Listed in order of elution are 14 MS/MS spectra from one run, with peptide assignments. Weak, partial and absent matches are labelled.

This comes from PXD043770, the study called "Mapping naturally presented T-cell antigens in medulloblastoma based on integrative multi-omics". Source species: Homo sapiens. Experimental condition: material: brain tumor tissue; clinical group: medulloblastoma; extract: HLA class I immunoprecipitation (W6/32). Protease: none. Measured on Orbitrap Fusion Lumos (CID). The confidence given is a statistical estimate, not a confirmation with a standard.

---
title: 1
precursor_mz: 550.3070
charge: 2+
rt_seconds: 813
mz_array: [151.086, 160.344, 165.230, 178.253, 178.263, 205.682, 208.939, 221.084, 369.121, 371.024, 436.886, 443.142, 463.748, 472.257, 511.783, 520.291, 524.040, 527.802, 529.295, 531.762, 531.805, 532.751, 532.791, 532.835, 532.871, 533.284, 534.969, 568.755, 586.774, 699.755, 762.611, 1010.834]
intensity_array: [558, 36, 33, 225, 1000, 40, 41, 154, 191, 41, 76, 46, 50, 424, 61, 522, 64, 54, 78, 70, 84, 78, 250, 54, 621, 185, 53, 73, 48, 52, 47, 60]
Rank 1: none found

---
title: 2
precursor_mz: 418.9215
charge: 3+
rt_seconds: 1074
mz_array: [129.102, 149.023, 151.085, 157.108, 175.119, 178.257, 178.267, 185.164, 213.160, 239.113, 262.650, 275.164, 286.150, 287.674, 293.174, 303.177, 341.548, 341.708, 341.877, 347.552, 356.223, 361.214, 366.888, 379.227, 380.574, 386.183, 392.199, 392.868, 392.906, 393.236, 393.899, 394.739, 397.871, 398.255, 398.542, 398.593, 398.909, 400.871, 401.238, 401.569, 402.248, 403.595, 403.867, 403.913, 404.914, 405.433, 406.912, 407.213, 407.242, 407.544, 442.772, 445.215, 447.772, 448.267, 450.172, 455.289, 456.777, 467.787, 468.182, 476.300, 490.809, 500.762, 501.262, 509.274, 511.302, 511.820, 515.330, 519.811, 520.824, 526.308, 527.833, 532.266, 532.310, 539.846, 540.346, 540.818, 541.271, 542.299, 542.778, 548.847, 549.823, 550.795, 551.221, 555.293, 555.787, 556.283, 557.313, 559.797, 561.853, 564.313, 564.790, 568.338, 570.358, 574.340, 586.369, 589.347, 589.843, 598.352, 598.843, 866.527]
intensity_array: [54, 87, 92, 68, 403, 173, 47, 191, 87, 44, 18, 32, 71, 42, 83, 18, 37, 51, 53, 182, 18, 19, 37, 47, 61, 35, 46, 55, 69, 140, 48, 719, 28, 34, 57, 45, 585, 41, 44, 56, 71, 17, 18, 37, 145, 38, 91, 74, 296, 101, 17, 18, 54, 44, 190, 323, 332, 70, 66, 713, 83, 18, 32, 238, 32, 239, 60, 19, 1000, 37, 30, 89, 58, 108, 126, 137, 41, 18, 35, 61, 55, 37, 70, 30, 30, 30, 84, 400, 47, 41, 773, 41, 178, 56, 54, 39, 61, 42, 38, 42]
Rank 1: RQQLRLRER, 85%; or other, 15%
Interpreted peaks:
y1-H2O 157.108
y1 175.119
y2-H2O 286.150
b5++ 341.708
y5-H2O++ 356.223
y8+++ 366.888
b7-NH3++ 467.787
b7++ 476.300
b4 526.308
b8-NH3++ 532.310
b8++ 540.818
y8++ 549.823

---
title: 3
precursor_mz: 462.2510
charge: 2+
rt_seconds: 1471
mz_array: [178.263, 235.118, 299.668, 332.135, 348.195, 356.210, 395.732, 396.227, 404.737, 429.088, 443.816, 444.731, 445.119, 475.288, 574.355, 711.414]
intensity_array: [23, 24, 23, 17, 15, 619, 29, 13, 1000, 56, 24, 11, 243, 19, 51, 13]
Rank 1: DPHVKTNL, 95%
Interpreted peaks:
int PH 235.118
b3-H2O 332.135
y6++ 356.210
y7-H2O++ 395.732
y7-NH3++ 396.227
y7++ 404.737
y4 475.288
y5 574.355
y6 711.414

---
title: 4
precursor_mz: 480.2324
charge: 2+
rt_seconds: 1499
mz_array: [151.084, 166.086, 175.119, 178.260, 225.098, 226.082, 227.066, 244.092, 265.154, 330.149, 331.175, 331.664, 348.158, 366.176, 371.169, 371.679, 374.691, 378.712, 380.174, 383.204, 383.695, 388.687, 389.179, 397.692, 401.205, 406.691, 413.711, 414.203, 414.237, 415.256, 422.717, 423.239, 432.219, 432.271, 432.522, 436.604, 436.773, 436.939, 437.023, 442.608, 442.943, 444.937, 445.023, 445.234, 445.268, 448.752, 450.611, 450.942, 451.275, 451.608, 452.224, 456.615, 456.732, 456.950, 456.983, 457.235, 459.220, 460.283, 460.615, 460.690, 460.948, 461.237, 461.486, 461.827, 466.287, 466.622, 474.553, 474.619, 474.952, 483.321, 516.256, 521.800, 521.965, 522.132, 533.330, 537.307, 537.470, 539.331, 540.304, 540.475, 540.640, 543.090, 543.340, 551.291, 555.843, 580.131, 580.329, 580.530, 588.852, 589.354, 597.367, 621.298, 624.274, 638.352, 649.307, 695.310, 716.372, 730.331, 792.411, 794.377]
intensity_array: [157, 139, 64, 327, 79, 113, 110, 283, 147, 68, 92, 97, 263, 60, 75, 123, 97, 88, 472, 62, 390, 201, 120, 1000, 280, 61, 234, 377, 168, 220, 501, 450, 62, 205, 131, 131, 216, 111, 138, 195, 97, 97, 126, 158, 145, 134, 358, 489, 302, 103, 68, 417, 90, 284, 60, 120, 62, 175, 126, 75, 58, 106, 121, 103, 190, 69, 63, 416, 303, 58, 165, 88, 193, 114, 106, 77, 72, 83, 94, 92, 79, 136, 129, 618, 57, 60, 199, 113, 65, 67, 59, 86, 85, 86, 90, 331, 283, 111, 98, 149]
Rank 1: DQKDHAVF, 70%; or other, 30%
Interpreted peaks:
y1 166.086
b2-H2O 226.082
b2-NH3 227.066
b2 244.092
y2 265.154
b6++ 348.158
b7-H2O++ 388.687
b7-NH3++ 389.179
b7++ 397.692
y7-H2O++ 413.711
y7-NH3++ 414.203
y7++ 422.717
int KDHA 452.224
b5 624.274
b6 695.310
y6 716.372
b7 794.377

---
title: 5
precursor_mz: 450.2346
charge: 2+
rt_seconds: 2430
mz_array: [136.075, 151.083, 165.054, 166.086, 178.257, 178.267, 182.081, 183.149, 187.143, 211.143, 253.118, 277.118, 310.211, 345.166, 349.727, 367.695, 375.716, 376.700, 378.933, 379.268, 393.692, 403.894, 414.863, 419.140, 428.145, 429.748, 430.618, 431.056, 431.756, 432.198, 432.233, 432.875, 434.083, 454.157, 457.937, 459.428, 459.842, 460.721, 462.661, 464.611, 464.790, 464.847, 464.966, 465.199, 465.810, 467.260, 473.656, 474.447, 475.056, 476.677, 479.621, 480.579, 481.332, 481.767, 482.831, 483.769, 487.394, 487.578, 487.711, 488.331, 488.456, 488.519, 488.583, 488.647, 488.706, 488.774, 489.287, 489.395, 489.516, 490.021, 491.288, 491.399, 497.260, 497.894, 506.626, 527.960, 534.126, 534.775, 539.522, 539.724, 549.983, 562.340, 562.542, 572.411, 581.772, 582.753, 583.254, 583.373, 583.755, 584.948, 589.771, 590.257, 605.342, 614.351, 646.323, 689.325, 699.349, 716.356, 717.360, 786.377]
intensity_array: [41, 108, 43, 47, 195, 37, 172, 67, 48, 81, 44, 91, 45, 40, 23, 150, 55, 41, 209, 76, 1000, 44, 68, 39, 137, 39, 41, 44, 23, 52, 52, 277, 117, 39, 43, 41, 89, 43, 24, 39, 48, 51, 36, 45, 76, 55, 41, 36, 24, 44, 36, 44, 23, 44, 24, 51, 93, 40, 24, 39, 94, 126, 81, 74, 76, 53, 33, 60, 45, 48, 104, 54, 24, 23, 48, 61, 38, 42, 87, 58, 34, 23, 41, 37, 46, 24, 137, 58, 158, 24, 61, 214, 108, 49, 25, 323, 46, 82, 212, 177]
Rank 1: IPVGTHEF, 85%; or other, 15%
Interpreted peaks:
y1 166.086
a2 183.149
b2 211.143
y2-H2O 277.118
b3 310.211
y6++ 345.166
b7++ 367.695
y7++ 393.692
y5 590.257
b6 605.342
y6 689.325
y7 786.377

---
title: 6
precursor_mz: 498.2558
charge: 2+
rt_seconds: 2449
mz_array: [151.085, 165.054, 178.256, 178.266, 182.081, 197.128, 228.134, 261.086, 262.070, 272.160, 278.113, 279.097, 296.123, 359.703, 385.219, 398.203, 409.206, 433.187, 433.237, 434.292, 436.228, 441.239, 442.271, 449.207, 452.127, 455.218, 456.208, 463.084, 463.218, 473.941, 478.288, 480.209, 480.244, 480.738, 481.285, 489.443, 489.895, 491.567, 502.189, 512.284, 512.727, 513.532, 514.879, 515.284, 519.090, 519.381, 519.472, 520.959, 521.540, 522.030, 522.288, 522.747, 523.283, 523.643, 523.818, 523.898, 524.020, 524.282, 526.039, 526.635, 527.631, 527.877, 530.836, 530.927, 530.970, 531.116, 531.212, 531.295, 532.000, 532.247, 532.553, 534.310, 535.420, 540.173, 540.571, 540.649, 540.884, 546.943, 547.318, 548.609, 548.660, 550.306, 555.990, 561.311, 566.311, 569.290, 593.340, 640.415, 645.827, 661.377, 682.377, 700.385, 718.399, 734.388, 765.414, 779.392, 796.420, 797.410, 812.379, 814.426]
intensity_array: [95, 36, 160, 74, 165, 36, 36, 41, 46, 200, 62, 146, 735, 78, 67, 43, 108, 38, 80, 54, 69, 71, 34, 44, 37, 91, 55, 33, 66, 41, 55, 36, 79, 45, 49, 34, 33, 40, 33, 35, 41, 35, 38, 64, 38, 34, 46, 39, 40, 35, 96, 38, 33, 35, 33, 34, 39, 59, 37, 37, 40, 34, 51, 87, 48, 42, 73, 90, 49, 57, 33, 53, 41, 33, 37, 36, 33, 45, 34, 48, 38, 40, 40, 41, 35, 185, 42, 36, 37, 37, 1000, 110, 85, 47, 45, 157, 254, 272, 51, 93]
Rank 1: ETDKIINY, 95%
Interpreted peaks:
y1 182.081
int IN 228.134
y2-H2O 278.113
y2-NH3 279.097
y2 296.123
y3 409.206
b4-H2O 456.208
y4 522.288
b5-H2O 569.290
b6-H2O 682.377
b6 700.385
y6 765.414
b7-H2O 796.420
b7-NH3 797.410
b7 814.426

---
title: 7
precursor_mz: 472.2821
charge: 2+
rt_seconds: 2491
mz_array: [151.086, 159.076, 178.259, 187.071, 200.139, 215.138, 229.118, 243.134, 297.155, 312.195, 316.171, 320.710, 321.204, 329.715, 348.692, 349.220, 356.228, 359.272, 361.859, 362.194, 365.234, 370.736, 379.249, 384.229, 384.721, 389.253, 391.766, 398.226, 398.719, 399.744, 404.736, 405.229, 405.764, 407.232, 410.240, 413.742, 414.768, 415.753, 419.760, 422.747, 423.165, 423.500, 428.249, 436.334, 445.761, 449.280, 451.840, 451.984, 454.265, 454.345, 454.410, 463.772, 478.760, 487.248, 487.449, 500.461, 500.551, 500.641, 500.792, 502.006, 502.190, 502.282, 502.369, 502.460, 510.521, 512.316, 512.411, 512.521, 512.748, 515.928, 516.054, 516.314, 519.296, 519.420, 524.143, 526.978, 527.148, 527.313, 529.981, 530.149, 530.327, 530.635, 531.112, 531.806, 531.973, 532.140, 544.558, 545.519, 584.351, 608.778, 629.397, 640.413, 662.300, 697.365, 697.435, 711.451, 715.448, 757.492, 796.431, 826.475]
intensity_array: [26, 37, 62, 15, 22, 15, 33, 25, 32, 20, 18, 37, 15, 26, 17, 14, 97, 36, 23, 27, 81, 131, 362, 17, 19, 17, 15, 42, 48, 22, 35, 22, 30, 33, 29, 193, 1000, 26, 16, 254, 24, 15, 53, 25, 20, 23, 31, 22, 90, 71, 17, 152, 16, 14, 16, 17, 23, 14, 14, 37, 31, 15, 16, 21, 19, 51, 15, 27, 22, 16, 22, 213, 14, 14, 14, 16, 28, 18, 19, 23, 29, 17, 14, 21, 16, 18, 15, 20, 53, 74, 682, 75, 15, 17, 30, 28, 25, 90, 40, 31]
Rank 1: DAKLRLEV, 95%
Interpreted peaks:
a2 159.076
b2 187.071
int AK 200.139
int LE-CO 215.138
y2-H2O 229.118
int LE 243.134
b3-H2O 297.155
b6++ 349.220
y6-NH3++ 370.736
y6++ 379.249
b7-H2O++ 404.736
b7-NH3++ 405.229
y7-H2O++ 405.764
b4-H2O 410.240
b7++ 413.742
y7++ 414.768
b4 428.249
parent-NH3++ 463.772
int LRLE 512.316
y4 516.314
b5 584.351
y5 629.397
b6 697.435
y6 757.492
b7 826.475

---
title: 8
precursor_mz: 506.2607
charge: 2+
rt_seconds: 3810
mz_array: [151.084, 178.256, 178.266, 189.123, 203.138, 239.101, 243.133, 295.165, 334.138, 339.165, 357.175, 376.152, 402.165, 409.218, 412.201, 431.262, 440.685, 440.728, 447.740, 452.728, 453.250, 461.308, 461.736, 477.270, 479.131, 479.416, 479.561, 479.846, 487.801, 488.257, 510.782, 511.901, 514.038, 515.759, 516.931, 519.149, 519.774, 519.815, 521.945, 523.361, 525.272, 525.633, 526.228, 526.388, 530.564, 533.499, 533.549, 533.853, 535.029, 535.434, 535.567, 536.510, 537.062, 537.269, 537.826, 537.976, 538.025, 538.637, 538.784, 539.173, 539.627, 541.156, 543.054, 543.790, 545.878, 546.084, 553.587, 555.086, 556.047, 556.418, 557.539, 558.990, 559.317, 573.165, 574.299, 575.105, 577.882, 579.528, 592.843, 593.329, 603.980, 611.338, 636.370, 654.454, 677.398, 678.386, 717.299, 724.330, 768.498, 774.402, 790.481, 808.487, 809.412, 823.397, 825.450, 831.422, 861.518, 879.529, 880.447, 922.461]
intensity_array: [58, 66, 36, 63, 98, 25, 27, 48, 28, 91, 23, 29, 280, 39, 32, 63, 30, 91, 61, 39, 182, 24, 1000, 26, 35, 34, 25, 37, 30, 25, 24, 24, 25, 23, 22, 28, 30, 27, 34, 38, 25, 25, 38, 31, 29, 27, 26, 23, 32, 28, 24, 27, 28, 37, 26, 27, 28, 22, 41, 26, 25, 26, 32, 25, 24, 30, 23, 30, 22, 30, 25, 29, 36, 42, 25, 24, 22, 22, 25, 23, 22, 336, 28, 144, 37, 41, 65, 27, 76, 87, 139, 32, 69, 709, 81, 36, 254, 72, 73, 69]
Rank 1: DAFKDFVVA, 85%; or other, 15%
Interpreted peaks:
y2 189.123
b3 334.138
b7++ 412.201
b8-H2O++ 452.728
b8++ 461.736
y6 678.386
b6 724.330
b7 823.397
y7 825.450
b8 922.461
Likely interfering peptide: ELNPKILAL (2+), giving y2 203.138, b2 243.133, b3 357.175, y6 654.454, y7 768.498, b7 808.487, b8 879.529

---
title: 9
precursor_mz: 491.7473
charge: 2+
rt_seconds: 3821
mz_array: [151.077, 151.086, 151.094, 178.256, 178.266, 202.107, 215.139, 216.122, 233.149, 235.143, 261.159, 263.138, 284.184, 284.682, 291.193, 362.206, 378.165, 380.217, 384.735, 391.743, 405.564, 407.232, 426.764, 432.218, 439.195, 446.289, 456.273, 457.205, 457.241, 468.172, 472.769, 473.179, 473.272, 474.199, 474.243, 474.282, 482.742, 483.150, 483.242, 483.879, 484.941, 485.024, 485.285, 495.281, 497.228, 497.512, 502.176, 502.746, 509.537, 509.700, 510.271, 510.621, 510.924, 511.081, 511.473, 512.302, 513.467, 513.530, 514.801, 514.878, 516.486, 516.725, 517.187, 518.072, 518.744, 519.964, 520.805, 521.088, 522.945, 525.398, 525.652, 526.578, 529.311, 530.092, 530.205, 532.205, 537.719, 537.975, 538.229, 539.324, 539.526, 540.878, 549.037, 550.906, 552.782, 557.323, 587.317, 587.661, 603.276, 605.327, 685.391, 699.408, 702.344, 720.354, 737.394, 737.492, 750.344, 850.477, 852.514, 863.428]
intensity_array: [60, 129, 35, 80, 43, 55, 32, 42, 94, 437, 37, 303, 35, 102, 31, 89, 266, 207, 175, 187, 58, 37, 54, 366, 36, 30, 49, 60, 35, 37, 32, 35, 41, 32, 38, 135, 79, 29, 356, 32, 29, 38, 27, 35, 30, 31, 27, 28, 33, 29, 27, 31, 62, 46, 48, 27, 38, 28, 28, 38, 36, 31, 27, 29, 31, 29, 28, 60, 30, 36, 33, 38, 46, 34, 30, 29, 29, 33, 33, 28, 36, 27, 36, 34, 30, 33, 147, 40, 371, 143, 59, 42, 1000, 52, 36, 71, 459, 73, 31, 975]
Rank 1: YVDPQFLT, 85%; or other, 15%
Interpreted peaks:
y2-H2O 215.139
y2 233.149
a2 235.143
int FL 261.159
b2 263.138
y3-H2O 362.206
b3 378.165
y3 380.217
b4-H2O 457.205
parent-H2O++ 482.742
y5-H2O 587.317
b5 603.276
y5 605.327
y6-H2O 702.344
y6 720.354
b6 750.344
b7 863.428

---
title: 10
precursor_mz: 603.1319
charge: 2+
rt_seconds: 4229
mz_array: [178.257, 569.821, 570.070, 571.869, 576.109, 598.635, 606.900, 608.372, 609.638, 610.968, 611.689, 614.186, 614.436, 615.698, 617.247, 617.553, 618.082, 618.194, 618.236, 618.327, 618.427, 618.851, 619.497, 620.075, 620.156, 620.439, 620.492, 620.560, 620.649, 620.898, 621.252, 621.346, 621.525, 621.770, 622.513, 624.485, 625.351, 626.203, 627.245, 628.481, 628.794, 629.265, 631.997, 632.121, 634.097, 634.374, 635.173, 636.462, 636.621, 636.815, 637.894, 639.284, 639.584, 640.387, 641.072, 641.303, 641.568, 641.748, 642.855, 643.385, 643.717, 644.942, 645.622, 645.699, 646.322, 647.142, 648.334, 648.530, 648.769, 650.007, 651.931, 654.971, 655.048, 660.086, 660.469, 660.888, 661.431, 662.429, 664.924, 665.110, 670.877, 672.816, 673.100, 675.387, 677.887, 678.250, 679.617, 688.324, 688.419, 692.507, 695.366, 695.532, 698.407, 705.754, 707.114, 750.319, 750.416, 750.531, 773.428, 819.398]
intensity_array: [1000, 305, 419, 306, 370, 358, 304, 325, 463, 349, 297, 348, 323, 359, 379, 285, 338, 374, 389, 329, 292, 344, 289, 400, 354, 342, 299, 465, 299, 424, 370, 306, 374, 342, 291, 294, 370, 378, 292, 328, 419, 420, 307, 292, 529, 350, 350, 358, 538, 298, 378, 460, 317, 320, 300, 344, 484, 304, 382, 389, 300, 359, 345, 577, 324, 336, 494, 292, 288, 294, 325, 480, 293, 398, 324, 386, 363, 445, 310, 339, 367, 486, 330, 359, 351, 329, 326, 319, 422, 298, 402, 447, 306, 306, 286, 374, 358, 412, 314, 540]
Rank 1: no confident match

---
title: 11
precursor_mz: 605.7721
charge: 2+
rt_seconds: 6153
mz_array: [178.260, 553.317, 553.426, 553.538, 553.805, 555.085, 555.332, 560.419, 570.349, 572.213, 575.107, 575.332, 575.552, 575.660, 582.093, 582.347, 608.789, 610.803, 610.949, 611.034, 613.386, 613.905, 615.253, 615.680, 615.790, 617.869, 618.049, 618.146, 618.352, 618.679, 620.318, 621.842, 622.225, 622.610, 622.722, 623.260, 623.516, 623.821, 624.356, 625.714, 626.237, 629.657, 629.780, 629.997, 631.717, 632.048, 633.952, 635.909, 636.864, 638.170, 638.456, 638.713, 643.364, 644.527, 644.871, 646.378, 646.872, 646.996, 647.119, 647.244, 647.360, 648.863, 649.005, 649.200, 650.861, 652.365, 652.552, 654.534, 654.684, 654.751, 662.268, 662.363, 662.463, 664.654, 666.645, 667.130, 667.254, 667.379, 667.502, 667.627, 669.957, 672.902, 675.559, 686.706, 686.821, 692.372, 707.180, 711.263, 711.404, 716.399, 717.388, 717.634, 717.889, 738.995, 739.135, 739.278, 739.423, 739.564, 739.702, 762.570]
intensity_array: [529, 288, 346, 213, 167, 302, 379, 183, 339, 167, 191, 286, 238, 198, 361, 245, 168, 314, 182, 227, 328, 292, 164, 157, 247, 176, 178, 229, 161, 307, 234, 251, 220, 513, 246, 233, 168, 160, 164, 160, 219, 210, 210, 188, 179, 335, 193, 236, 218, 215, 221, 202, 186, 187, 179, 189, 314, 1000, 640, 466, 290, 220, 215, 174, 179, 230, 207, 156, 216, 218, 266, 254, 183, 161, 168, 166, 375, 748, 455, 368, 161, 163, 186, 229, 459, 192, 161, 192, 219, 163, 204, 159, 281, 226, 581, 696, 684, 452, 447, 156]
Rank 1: none found

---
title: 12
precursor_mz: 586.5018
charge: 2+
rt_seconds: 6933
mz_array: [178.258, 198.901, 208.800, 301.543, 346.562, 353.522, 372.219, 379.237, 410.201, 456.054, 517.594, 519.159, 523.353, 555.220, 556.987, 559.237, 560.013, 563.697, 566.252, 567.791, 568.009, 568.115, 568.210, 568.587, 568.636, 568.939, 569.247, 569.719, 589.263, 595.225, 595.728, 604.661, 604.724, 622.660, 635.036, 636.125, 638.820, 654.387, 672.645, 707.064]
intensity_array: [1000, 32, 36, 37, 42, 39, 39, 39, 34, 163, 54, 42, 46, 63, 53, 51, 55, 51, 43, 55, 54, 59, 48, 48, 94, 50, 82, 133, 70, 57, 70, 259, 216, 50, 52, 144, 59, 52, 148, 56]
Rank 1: unknown

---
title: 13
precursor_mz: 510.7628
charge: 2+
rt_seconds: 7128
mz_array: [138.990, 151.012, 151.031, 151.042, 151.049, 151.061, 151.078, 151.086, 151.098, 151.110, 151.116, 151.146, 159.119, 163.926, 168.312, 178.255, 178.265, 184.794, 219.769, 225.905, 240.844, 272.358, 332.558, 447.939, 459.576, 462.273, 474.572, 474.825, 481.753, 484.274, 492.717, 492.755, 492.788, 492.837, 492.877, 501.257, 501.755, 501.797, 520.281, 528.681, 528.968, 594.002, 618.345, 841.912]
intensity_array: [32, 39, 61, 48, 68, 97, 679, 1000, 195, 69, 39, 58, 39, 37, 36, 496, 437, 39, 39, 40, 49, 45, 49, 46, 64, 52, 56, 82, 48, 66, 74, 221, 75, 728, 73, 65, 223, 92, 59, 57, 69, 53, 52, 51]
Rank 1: unidentified

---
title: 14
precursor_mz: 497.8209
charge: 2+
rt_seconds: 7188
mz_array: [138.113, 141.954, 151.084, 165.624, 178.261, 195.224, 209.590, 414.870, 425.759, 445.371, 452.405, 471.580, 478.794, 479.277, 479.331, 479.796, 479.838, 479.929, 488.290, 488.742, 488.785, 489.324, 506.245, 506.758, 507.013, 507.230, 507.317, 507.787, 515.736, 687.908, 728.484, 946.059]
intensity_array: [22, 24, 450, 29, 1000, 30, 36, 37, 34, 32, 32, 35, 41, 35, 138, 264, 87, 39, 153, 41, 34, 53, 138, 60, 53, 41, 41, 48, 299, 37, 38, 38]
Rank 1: no peptide assigned